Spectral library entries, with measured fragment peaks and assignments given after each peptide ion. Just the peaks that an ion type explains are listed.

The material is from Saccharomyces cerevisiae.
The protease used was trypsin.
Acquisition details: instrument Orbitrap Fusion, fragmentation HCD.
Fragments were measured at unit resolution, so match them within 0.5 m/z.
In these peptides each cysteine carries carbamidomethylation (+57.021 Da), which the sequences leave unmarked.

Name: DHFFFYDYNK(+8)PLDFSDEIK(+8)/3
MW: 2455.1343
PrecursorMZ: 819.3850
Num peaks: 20
120.00 28 imm F
136.10 41 imm Y
137.11 61 y1-H2O
155.01 22 y1
225.05 21 a2
251.10 17 y2-NH3
253.05 100 b2
268.18 21 y2
382.07 12 b3-H2O
400.11 58 b3
401.16 19 b3 M+1
429.07 12 b6++
536.43 16 y9++
547.14 17 b4
857.30 13 b6
861.34 13 y7
955.78 20 y15++
972.38 20 b7
1071.46 47 y9
1102.87 26 y17++
Est. probability: 0.99

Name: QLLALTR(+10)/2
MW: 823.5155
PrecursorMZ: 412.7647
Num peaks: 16
167.06 16 y1-H2O
185.11 52 y1
214.15 42 a2
224.06 31 b2-H2O
242.04 11 b2
286.14 27 y2
338.18 24 b3-NH3
355.20 12 b3
381.18 19 y3-H2O
399.22 48 y3
403.80 89 p-H2O++
470.27 100 y4
471.23 17 y4 M+1
583.36 94 y5
584.29 28 y5 M+1
696.41 16 y6
Est. probability: 0.99

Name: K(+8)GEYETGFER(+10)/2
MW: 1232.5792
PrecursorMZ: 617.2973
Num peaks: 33
120.10 7 imm F
136.01 16 imm Y
167.01 5 y1-H2O
176.07 13 b2-H2O
185.14 36 y1
194.08 17 b2
296.17 5 y2-H2O
305.12 20 b3-H2O
314.18 4 y2
323.16 21 b3
458.24 7 a4
461.20 5 y3
468.14 4 b4-H2O
486.10 10 b4
518.29 21 y4
519.27 7 y4 M+1
597.40 4 b5-H2O
598.37 5 b5-NH3
608.26 74 p-H2O++
615.29 10 b5
716.34 5 b6
731.32 4 y6-NH3
748.29 34 y6
749.28 9 y6 M+1
911.43 49 y7
912.38 26 y7 M+1
1040.44 29 y8
1041.40 20 y8 M+1
1049.40 9 b9
1050.40 7 b9 M+1
1079.41 6 y9-H2O
1097.42 100 y9
1098.42 80 y9 M+1
Est. probability: 0.99